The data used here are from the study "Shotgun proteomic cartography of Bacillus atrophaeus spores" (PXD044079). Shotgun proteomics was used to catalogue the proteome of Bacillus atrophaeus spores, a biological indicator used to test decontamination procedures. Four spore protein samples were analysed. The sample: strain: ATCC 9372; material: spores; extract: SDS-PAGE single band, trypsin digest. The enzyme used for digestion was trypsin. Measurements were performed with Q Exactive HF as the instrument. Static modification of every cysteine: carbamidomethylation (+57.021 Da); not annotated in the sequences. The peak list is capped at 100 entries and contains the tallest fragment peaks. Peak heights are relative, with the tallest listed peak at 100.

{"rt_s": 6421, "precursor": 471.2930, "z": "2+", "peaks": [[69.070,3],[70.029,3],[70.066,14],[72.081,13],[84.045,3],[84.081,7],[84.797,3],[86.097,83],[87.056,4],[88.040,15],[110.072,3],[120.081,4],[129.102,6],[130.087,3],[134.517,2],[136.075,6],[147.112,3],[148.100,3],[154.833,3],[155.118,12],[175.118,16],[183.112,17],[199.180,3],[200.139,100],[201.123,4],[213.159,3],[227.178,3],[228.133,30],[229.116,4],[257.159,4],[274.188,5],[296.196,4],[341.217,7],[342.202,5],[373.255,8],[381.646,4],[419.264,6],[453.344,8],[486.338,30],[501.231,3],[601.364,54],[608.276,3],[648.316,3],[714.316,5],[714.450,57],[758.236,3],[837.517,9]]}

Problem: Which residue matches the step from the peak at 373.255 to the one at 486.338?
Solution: Subtraction gives 113.083, which matches the residue mass of leucine or isoleucine (L/I) (113.084).

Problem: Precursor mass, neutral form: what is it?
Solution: Subtract 1.00728 from the m/z and multiply the result by 2: 940.571 Da.

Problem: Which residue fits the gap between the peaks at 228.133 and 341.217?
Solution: A gap of 113.084 fits leucine or isoleucine (L/I), residue mass 113.084.

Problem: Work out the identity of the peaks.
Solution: 200.139 is a2, 86.097 is imm L/I, 714.450 is y6, 601.364 is y5, 486.338 is y4, 228.133 is b2, 175.118 is y1, 88.040 is imm D, 72.081 is imm V, 373.255 is y3, 341.217 is b3, 342.202 is int(LID), 274.188 is y2, 201.123 is int(ID-CO), 87.056 is a1, 257.159 is y2-NH3, 229.116 is int(ID), 213.159 is int(LV)

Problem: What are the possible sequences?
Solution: NLIDLVVR
Reliability: high, 99%

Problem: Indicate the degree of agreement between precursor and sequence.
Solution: m/z calculated: 471.2926. Resulting error: +0.9 ppm.

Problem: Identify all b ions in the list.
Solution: b2 and b3.

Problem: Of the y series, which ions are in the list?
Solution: y1, y2, y3, y4, y5 and y6.